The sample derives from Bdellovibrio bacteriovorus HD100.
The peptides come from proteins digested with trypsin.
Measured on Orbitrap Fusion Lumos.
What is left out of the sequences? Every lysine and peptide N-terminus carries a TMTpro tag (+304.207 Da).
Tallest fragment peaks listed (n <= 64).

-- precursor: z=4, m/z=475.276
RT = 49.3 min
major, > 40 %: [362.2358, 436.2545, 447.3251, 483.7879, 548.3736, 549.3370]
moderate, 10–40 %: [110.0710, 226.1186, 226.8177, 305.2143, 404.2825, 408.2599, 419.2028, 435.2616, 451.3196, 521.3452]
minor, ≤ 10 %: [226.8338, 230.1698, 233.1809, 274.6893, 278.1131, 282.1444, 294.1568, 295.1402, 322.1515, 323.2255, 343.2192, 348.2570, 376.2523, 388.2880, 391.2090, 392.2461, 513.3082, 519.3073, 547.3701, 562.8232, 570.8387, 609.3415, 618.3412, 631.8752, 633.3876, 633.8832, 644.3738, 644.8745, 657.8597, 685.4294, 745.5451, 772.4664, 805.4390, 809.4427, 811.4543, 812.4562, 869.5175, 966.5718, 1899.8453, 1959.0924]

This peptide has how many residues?
It has 12 residues.

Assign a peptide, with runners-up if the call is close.
MLPQSAPPSHPK, high

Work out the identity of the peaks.
immonium H 110.0710 | int(PQ) 226.1186 | y2(2+) 274.6893 | int(PPS) 282.1444 | cleaved tag 305.2143 | int(PSH) 322.1515 | y3(2+) 343.2192 | a1 408.2599 | int(PPSH) 419.2028 | y5(2+) 435.2616 | b1 436.2545 | y1 451.3196 | y6(2+) 483.7879 | y7(2+) 519.3073 | a2 521.3452 | y2 548.3736 | b2 549.3370 | y8(2+) 562.8232 | y9-17(2+) 618.3412 | y3 685.4294 | y4 772.4664 | y5 869.5175 | y6 966.5718

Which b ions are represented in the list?
b1 and b2.

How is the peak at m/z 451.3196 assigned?
m/z: 451.3196 | Ion: y1 | Description: the last residue (K), charge 1+

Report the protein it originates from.
General secretion pathway protein C (gspC, Q6MMM7), residues 41 to 52.